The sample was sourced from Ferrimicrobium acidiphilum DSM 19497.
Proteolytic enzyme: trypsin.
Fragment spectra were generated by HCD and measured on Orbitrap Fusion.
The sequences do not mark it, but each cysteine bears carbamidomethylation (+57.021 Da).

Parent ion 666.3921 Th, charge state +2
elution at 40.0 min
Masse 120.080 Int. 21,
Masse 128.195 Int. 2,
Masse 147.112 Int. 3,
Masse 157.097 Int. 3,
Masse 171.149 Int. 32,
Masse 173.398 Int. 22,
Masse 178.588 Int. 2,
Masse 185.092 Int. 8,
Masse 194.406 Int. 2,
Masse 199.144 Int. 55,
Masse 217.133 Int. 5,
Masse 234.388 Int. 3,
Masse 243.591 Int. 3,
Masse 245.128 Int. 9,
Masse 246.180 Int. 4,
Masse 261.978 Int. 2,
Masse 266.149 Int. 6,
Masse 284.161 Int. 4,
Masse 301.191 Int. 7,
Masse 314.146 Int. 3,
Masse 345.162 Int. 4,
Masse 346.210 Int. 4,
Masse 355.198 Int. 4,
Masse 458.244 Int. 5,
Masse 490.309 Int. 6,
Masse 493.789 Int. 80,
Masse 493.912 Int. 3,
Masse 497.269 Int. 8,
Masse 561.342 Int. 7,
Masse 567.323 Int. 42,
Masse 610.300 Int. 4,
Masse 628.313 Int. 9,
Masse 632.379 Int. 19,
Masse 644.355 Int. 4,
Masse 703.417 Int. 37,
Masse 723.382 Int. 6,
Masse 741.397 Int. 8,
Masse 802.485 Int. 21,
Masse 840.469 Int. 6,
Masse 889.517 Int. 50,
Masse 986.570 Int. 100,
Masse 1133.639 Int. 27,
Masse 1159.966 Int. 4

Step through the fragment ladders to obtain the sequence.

The neutral mass of the precursor (m/z 666.3921, 2+) is 1330.770 Da.

y ions read from the C-terminal end; the starting point is water plus a proton (19.018):
y1 147.112: +128.094 = K
y2 246.180: +99.068 = V
y4 490.309: +244.129 = a gap that could be F + P, or L/I + M
y5 561.342: +71.033 = A
y6 632.379: +71.037 = A
y7 703.417: +71.038 = A
y8 802.485: +99.068 = V
y9 889.517: +87.032 = S
y10 986.570: +97.053 = P
y11 1133.639: +147.069 = F
How far from the last y ion to MH+? 198.14 = a gap consistent with V + V

Reading the b ions from the N-terminus, with a proton (1.007) as the start:
b2 199.144: +198.137 = a gap consistent with V + V
b3 346.210: +147.066 = F

Reading, N- to C-terminus: [198.137]FPSVAAA[244.129]VK (unresolved stretches are given as masses).

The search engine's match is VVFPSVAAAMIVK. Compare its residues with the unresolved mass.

- VV: calculated 198.137, observed 198.137
- MI: calculated 244.125, observed 244.129
Whole peptide: calculated 1330.768 Da, measured 1330.770.

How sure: 0.99
Fragment ions:
ion	m/z
y10	986.570
y10^2	493.789
b2	199.144
y9	889.517
y11^2	567.323
y7	703.417
a2	171.149
y11	1133.639
imm(F)	120.080
y8	802.485
y6	632.379
FP internal	245.128
PSVAAA internal	497.269
PS internal	185.092
y5	561.342
PSV-H2O internal	266.149
y4	490.309
FP-CO internal	217.133
b3	346.210
y2	246.180
PSV internal	284.161
PSVA internal	355.198
AAAM internal	345.162
PS-CO internal	157.097
y1	147.112